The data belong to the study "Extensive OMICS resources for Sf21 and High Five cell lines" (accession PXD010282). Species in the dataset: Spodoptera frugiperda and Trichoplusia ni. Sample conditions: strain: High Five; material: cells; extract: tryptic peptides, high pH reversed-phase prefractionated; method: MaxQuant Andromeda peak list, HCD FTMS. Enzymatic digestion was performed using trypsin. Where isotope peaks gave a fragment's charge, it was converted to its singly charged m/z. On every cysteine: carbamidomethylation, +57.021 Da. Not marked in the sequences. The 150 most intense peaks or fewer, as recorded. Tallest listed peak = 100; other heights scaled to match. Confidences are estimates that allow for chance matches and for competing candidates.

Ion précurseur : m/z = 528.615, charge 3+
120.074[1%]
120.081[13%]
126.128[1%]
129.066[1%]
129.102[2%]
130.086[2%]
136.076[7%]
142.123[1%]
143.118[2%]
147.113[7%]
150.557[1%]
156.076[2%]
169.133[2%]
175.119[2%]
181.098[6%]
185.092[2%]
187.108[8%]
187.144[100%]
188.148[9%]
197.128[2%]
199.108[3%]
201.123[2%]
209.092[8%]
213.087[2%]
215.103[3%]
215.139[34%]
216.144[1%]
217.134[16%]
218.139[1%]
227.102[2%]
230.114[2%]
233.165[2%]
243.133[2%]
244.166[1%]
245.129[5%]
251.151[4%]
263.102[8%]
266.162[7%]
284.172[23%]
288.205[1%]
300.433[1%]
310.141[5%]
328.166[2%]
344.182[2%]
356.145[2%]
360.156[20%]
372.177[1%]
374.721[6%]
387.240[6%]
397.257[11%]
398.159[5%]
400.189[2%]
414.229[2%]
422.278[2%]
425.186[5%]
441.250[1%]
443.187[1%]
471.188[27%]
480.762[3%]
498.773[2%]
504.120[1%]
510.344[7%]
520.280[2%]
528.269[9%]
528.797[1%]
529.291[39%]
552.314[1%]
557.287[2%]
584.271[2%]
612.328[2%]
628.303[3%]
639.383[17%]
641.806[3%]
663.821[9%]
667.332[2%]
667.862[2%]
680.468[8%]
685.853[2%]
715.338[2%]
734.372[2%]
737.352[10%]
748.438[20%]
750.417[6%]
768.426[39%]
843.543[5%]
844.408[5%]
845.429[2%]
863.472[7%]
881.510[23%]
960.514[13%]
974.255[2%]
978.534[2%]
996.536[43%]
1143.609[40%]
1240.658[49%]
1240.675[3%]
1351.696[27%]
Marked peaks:
147.113	y_1
284.172	y_2
397.257	y_3
510.344	y_4
639.383	y_5
768.426	y_6
881.510	y_7
996.536	y_8
498.773	y_8²⁺
1143.609	y_9
1240.658	y_10
215.139	b_2
344.182	b_3
129.102	y_1-H2O
130.086	y_1-NH3
266.162	y_2-H2O
750.417	y_6-H2O
978.534	y_8-H2O
1351.696	y_11-H2O
197.128	b_2-H2O
187.144	a_2
199.108	int EP-CO
209.092	int EP-H2O
217.134	int PF-CO
227.102	int EP
243.133	int LE
245.129	int PF
251.151	int LH
263.102	int FD
360.156	int PFD
372.177	int LEE
120.081	Imm-F
188.148	a_2 iso1
216.144	b_2 iso1
218.139	int PF-CO iso1
Best candidate: TLEPFDLEELLHK, almost certain
Modified residues: none; Calculated monoisotopic mass: 1582.8243 Da; Matched intensity: 66%; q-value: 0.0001; Source protein: Nuclear pore complex protein Nup88 (LOC113502744, A0A7E5WHL4); Location: 420-432